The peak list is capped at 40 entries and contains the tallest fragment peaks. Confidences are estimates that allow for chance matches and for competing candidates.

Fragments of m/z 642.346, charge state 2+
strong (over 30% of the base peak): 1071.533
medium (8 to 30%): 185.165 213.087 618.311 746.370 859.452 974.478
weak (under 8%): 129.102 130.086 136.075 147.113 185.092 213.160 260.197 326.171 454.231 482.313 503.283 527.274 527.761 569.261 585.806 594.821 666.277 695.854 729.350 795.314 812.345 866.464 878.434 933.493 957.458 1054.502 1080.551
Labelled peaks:
147.113: y1 +K
260.197: y2 +I
503.283: y4 +NE
618.311: y5 +D
746.370: y6 +Q
859.452: y7 +L
974.478: y8 +D
1071.533: y9 +P
585.806: y10^2 +V
213.160: b2 +LV
129.102: y1-18
130.086: y1-17
729.350: y6-17
957.458: y8-17
1054.502: y9-17
527.761: y9-17^2
878.434: b8-17
185.165: a2
185.092: internal PD-28
213.087: internal PD
326.171: internal PDL
454.231: internal PDLQ
569.261: internal PDLQD
Best candidate: LVPDLQDNEIK (99%)
Mods: none
Elemental formula: C56H94N14O20
Calculated monoisotopic mass: 1282.6769 Da
Bonds covered: 9 of 10
Measured neutral mass: 1282.677 Da

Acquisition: The study covers Spodoptera frugiperda and Trichoplusia ni. Recorded for this sample: strain: High Five; material: cells; extract: tryptic peptides, high pH reversed-phase prefractionated; method: MaxQuant Andromeda peak list, HCD FTMS. The proteins underwent trypsin digestion. Multiply charged fragments may be listed at their singly charged m/z, since the data were charge-deconvoluted.